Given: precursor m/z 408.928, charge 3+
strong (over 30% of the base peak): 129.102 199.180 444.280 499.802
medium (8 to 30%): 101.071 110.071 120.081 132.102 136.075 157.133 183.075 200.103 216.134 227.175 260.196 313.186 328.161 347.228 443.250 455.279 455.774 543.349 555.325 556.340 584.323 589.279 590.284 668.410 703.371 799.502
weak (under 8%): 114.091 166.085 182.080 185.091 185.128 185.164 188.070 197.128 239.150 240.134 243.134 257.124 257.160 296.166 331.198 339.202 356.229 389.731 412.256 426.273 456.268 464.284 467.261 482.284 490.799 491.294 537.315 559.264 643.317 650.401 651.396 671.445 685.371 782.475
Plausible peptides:
  LLAQQKVPSKL | confident
Monoisotopic mass: 1223.7602 Da; Matched intensity: 59%; Bonds covered: 10 of 10; Organism: Homo sapiens; Neutral mass: 1223.762 Da
Matched peaks: 101.071 [Q immonium], 114.091 [y(1)-H2O], 132.102 [y(1)], 157.133 [internal LA-CO], 185.091 [internal PS], 185.128 [internal LA], 197.128 [internal VP], 199.180 [a(2)], 200.103 [internal AQ], 216.134 [internal SK], 227.175 [b(2)], 257.124 [internal QQ], 257.160 [internal QK], 260.196 [y(2)], 313.186 [internal LAQ], 328.161 [internal AQQ], 347.228 [y(3)], 356.229 [internal QKV], 412.256 [internal KVPS], 426.273 [b(4)], 444.280 [y(4)], 455.279 [y(8)-H2O++], 455.774 [y(8)-NH3++], 464.284 [y(8)++], 490.799 [y(9)-H2O++], 491.294 [y(9)-NH3++], 499.802 [y(9)++], 543.349 [y(5)], 556.340 [y(10)++], 671.445 [y(6)], 782.475 [y(7)-NH3], 799.502 [y(7)]

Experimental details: The sample was taken from Homo sapiens. Experimental condition: material: prefrontal cortex, sarkosyl-insoluble filament extract; clinical group: FTLD-TDP type C; extract: sarkosyl-insoluble, chymotrypsin digest; fraction: 1. Enzymatic digestion was performed using chymotrypsin. For these measurements the instrument was Q Exactive Plus and fragmentation was done by HCD.